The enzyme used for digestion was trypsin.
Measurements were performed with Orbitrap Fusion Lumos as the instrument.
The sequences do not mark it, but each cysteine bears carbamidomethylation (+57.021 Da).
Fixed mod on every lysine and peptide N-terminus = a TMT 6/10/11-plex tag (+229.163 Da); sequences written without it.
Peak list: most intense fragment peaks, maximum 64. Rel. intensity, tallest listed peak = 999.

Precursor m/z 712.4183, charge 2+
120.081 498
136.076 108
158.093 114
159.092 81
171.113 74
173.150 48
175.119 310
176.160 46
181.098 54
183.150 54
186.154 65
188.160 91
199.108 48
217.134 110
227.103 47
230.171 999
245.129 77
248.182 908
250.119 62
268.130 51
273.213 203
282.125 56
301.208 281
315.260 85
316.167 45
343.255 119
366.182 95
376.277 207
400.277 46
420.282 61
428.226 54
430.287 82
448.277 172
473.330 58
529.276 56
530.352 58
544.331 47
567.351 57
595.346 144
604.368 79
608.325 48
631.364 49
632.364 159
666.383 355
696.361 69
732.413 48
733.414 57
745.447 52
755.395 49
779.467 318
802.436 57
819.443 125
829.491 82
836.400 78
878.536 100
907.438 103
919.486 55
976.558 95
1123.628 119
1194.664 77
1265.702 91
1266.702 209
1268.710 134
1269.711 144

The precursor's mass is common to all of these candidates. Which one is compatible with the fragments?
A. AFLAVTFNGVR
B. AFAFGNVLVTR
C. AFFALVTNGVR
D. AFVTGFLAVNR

Option: C; peptide: AFFALVTNGVR.

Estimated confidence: 0.99
What each peak is:
120.081	immonium F
158.093	y1-NH3
175.119	y1
230.171	intact tag
273.213	a1
301.208	b1
366.182	internal FFA
420.282	a2
428.226	y4-NH3
448.277	b2
529.276	y5-NH3
567.351	a3
595.346	b3
666.383	b4
779.467	b5
829.491	y8
878.536	b6
976.558	y9
1123.628	y10